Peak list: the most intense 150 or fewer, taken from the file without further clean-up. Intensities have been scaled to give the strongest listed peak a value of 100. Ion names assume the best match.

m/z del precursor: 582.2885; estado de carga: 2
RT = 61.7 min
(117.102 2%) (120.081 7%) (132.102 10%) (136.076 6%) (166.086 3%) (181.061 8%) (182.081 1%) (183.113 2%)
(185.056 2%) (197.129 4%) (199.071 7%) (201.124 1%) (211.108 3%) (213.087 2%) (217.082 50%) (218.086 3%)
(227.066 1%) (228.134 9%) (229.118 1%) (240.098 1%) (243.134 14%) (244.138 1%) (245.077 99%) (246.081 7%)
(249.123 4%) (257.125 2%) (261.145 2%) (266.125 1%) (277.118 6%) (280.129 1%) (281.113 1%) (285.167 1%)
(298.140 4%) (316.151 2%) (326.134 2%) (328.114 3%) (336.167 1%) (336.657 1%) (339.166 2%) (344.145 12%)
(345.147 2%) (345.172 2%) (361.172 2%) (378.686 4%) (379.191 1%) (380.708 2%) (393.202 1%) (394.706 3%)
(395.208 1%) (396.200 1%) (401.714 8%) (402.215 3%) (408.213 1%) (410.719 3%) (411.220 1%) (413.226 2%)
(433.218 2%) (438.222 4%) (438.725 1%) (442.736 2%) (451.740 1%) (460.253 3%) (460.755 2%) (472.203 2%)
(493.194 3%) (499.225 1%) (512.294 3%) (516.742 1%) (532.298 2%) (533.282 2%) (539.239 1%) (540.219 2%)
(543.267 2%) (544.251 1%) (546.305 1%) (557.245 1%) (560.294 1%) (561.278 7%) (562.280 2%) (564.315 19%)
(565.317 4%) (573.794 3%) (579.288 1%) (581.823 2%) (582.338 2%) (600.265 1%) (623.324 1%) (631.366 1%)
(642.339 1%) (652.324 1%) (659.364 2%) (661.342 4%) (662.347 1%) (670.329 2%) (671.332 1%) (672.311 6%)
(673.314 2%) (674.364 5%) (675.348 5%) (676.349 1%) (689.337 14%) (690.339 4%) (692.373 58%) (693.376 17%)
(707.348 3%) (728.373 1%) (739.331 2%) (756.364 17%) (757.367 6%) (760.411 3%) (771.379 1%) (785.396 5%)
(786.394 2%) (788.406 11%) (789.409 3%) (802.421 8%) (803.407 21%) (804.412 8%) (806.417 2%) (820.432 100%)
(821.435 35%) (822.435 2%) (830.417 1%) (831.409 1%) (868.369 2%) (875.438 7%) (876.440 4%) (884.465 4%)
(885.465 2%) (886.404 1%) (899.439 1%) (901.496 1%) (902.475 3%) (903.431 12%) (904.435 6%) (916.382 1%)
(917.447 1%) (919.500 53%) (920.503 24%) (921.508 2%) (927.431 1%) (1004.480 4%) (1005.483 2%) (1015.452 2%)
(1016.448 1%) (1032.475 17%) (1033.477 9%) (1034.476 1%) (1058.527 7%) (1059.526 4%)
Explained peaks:
m/z 120.081: F immonium
m/z 132.102: y1
m/z 201.124: internal EV-CO
m/z 211.108: internal EV-H2O
m/z 217.082: a2
m/z 218.086: a2 M+1
m/z 227.066: b2-H2O
m/z 228.134: internal VQ
m/z 229.118: internal EV
m/z 243.134: y2-H2O
m/z 244.138: y2-H2O M+1
m/z 245.077: b2
m/z 246.081: b2 M+1
m/z 249.123: internal FE-CO
m/z 257.125: internal QQ
m/z 261.145: y2
m/z 277.118: internal FE
m/z 285.167: internal QR
m/z 316.151: a3
m/z 326.134: b3-H2O
m/z 344.145: b3
m/z 345.147: b3 M+1
m/z 378.686: b6++
m/z 379.191: b6++ M+1
m/z 401.714: y6-H2O++
m/z 402.215: y6-H2O++ M+1
m/z 408.213: y3
m/z 410.719: y6++
m/z 411.220: y6++ M+1
m/z 413.226: internal QQR
m/z 433.218: internal RFE
m/z 451.740: y7-NH3++
m/z 460.253: y7++
m/z 460.755: y7++ M+1
m/z 472.203: b4
m/z 512.294: internal VQQR
m/z 516.742: b8++
m/z 546.305: y4-H2O
m/z 560.294: internal QQRF
m/z 561.278: internal QRFE
m/z 562.280: internal QRFE M+1
m/z 564.315: y4
m/z 565.317: y4 M+1
m/z 600.265: b5
m/z 674.364: y5-H2O
m/z 675.348: y5-NH3
m/z 676.349: y5-NH3 M+1
m/z 692.373: y5
m/z 693.376: y5 M+1
m/z 728.373: a6
m/z 739.331: b6-NH3
m/z 756.364: b6
m/z 757.367: b6 M+1
m/z 802.421: y6-H2O
m/z 803.407: y6-NH3
m/z 804.412: y6-NH3 M+1
m/z 820.432: y6
m/z 821.435: y6 M+1
m/z 822.435: y6 M+2
m/z 875.438: a7
m/z 876.440: a7 M+1
m/z 886.404: b7-NH3
m/z 901.496: y7-H2O
m/z 902.475: y7-NH3
m/z 903.431: b7
m/z 904.435: b7 M+1
m/z 919.500: y7
m/z 920.503: y7 M+1
m/z 921.508: y7 M+2
m/z 1004.480: a8
m/z 1005.483: a8 M+1
m/z 1015.452: b8-NH3
m/z 1016.448: b8-NH3 M+1
m/z 1032.475: b8
m/z 1033.477: b8 M+1
m/z 1034.476: b8 M+2
Sequences that fit:
* DEVQQRFEL [firm]
Chemical formula: C50H78N14O18; Intensity explained: 80%; From protein: L-2-hydroxyglutarate dehydrogenase, mitochondrial (L2HGDH, Q9H9P8); Location: 455-463; Organism: Homo sapiens; Observed mass: 1162.562 Da; Stretches of unproven order: D1-E2

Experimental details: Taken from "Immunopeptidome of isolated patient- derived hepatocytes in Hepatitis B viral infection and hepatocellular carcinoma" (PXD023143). Derived from Homo sapiens. No protease step here; the peptides were measured undigested. Precursors were fragmented using HCD; instrument: Orbitrap Fusion Lumos.